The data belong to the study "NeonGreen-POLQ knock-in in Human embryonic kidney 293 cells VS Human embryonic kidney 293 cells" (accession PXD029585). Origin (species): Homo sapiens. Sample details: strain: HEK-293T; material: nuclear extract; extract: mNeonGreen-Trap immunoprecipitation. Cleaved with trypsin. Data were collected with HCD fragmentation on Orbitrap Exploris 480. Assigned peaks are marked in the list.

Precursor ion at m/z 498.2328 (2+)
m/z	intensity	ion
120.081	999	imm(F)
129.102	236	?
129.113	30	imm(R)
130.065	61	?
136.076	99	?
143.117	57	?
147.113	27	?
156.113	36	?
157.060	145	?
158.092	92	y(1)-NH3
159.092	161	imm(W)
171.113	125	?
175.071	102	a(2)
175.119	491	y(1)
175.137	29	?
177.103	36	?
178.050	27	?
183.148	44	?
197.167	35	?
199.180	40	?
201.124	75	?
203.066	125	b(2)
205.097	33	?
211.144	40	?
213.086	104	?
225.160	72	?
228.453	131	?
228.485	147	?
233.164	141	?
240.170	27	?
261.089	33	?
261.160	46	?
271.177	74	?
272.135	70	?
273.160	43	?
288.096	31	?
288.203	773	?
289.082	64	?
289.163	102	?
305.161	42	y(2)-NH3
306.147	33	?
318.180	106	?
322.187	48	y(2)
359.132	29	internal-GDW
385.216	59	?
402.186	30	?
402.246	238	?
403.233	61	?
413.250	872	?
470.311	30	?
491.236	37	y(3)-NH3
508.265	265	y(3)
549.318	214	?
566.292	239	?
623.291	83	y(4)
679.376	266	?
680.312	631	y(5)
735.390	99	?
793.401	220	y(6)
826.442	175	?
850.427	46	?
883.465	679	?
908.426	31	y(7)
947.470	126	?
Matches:
  SDIGDWFR, probability 99%
Mods: none; Formula: C45H62N12O14; Theoretical neutral mass: 994.4508 Da; Cleavages seen: 7 of 7; Order not shown by the fragments: none